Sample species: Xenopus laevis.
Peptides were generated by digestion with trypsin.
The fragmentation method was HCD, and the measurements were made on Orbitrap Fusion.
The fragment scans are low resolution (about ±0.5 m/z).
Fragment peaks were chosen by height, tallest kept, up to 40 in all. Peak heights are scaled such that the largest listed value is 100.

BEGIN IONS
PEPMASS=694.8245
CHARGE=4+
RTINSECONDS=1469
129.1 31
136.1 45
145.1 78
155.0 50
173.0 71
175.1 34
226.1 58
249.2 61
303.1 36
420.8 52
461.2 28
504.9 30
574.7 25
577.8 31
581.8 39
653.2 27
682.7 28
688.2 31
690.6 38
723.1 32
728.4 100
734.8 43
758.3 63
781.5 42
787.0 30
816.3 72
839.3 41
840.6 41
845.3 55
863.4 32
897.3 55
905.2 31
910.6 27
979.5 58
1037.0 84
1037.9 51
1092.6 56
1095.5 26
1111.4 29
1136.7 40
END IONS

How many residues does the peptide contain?
The peptide is 26 residues long.

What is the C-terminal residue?
R = arginine.

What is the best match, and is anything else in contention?
* ATASSSAQDTDQHLAEHEGPPLTEQR [99%]

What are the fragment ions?
a2 at 145.1; b2 at 173.0; y1 at 175.1; b3-H2O at 226.1; y2 at 303.1; y7(2+) at 420.8; b10(2+) at 461.2; b6 or y9-H2O(2+) at 504.9; y17(3+) at 653.2; y12(2+) at 682.7; precursor-H2O(4+) at 690.6; y20(3+) at 758.3; y22(3+) at 816.3; y7 at 840.6; y23(3+) at 845.3; y8 at 897.3; y17(2+) at 979.5; y18(2+) at 1037.0; y20(2+) at 1136.7